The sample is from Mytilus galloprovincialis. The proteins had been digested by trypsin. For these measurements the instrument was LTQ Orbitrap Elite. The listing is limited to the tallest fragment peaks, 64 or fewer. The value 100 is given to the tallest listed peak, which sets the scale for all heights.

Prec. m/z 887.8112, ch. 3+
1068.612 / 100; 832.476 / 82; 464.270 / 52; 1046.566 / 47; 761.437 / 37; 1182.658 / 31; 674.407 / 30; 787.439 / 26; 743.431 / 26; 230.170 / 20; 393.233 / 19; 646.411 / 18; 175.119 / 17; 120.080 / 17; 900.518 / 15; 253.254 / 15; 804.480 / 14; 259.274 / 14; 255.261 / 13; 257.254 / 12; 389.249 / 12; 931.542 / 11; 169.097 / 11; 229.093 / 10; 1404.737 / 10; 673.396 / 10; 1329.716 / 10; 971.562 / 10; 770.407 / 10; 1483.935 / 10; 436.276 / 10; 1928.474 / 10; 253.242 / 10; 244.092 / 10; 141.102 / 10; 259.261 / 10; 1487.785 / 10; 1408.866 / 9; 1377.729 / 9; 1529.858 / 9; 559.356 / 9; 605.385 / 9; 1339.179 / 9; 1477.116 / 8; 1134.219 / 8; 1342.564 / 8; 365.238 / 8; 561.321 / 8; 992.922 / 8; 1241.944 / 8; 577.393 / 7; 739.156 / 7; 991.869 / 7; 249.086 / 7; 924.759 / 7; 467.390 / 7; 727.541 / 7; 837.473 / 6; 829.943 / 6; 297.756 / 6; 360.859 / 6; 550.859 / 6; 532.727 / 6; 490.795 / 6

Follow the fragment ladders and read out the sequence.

Precursor: m/z 887.8112; charge: 3+; neutral mass: 2660.412 Da.

With water plus a proton (19.018) as the starting point, the y ladder from the C-terminus reads:
y1 175.119: +156.101 = R
y3 389.249: +214.130 = a mass that would fit L/I + T
y5 559.356: +170.107 = a mass that would fit A + V, or G + L/I
y6 673.396: +114.040 = N
y7 787.439: +114.043 = N
y8 900.518: +113.079 = L/I
y9 971.562: +71.044 = A
y10 1068.612: +97.050 = P
y11 1182.658: +114.046 = N
y12 1329.716: +147.058 = F
y14 1487.785: +158.069 = a mass that would fit A + S, or G + T
Beyond the last y ion, up to the whole peptide (MH+): 1173.63 = a gap that this step does not resolve

Beginning at a proton (1.007), read the b ions from the N-terminus:
b1 393.233: +392.226 = Y with the terminal +229.16
b2 464.270: +71.037 = A
b3 561.321: +97.051 = P
b4 674.407: +113.086 = L/I
b5 761.437: +87.030 = S
b6 832.476: +71.039 = A
b7 931.542: +99.066 = V
b8 1046.566: +115.024 = D

b 1046.566 plus y 1487.785 differs from the neutral mass plus two protons by 128.08 = Q

From these steps alone: [+229.1629]-YAPLSAVDQ{158.069}FNPALNN{170.107}{214.130}R. L is written for L/I.

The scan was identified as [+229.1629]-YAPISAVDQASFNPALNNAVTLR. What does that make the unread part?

158.069: AS, 158.069 by calculation
170.107: AV, 170.106 by calculation
214.130: TL, 214.132 by calculation
Total: 2660.413 Da calculated, 2660.412 Da from the precursor.

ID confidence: very high, 99%
Fragment assignments: 120.080 immonium F; 141.102 int AP-28; 169.097 int AP; 175.119 y1; 229.093 int NN; 230.170 cleaved tag; 244.092 int DQ; 365.238 a1; 389.249 y3; 393.233 b1; 436.276 a2; 464.270 b2; 559.356 y5; 561.321 b3; 646.411 a4; 673.396 y6; 674.407 b4; 743.431 b5-18; 761.437 b5; 770.407 y7-17; 787.439 y7; 804.480 a6; 832.476 b6; 900.518 y8; 931.542 b7; 971.562 y9; 1046.566 b8; 1068.612 y10; 1182.658 y11; 1329.716 y12; 1487.785 y14